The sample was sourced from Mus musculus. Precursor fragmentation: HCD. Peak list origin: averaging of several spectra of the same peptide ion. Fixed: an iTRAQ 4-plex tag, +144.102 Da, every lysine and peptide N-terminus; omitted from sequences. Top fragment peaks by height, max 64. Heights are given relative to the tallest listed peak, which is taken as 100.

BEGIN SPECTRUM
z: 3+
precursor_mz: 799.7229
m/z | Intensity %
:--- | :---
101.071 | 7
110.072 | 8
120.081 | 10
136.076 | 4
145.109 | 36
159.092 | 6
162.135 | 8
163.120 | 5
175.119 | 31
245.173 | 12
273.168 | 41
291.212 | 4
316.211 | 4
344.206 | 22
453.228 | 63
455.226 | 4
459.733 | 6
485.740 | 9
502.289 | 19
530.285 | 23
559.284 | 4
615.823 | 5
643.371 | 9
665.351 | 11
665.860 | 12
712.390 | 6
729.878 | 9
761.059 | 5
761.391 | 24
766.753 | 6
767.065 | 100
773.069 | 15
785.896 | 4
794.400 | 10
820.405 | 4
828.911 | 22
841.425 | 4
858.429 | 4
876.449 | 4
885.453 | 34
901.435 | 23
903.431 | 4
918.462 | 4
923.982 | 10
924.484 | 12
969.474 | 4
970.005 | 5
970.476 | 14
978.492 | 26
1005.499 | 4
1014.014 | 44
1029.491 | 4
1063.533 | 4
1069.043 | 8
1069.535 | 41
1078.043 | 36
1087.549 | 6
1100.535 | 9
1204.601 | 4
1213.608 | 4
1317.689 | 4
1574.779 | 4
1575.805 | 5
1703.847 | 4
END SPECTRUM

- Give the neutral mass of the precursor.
  Mass (neutral) 2396.147 Da, computed as (m/z − 1.00728) × 3.

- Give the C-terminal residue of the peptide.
  The residue is arginine (R).

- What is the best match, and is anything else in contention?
  QAWLS(+79.97)EEVLAQPRPDMFR (confidence 0.99)

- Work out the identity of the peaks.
  101.071: Q immonium, 120.081: F immonium, 145.109: tag ion, 159.092: W immonium, 175.119: y1, 245.173: a1, 273.168: b1, 316.211: a2, 344.206: b2, 453.228: y3, 459.733: y7(2+), 502.289: a3, 530.285: b3, 559.284: y9(2+), 615.823: y10(2+), 643.371: b4, 712.390: b5-H3PO4, 729.878: y12(2+), 767.065: prec-H3PO4(3+), 785.896: y13-NH3(2+), 794.400: y13(2+), 828.911: y14-H3PO4(2+), 841.425: b6-H3PO4, 885.453: y15-H3PO4(2+), 901.435: y7-NH3, 918.462: y7, 923.982: b15-H3PO4(2+), 924.484: b15-H3PO4(2+) iso1, 970.476: b7-H3PO4, 978.492: y16-H3PO4(2+), 1014.014: y17-H3PO4(2+), 1029.491: y8-NH3, 1069.535: b8-H3PO4, 1100.535: y9-NH3, 1213.608: y10-NH3

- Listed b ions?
  b1, b2, b3 and b4.

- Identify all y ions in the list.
  y1, y3, y7, y9, y10, y12 and y13.

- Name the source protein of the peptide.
  Regulator of G-protein signaling 14 (Rgs14, P97492), residues 139 to 156.

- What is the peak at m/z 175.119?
  m/z 175.119 corresponds to y1, i.e. the last residue (R), charge 1+.